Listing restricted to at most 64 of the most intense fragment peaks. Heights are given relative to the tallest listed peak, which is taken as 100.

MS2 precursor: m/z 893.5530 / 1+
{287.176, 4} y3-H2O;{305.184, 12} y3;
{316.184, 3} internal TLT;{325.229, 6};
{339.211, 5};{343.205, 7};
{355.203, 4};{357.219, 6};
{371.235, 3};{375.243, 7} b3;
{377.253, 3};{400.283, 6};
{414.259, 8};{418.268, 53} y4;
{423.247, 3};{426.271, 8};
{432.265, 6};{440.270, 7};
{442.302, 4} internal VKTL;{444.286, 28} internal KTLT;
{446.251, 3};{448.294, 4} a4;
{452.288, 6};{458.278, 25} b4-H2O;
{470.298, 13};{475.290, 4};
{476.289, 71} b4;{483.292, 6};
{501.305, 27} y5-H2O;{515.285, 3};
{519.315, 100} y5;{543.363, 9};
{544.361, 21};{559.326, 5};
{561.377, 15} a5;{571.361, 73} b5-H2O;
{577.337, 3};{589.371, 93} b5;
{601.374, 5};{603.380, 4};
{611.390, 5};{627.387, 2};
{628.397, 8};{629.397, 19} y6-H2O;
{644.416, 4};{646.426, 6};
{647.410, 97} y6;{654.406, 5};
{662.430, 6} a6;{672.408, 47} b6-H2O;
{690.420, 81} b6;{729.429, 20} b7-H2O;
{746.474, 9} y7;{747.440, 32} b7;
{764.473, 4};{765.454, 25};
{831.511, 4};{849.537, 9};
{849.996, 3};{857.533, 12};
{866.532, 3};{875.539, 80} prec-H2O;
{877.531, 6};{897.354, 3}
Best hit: FVKTLTGK, probability 0.99
Formula: C42H72N10O11; Theoretical neutral mass: 892.5382 Da; Cleavages seen: 7 of 7; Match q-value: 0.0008

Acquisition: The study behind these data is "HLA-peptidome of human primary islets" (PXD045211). Origin (species): Homo sapiens. Sample conditions: material: pancreatic islets; clinical group: non-diabetic donor; treatment: none (untreated); extract: HLA class I-bound peptides (W6/32 immunoprecipitation). No enzymatic digestion preceded the measurement of these peptides. The mass spectrometer was timsTOF SCP.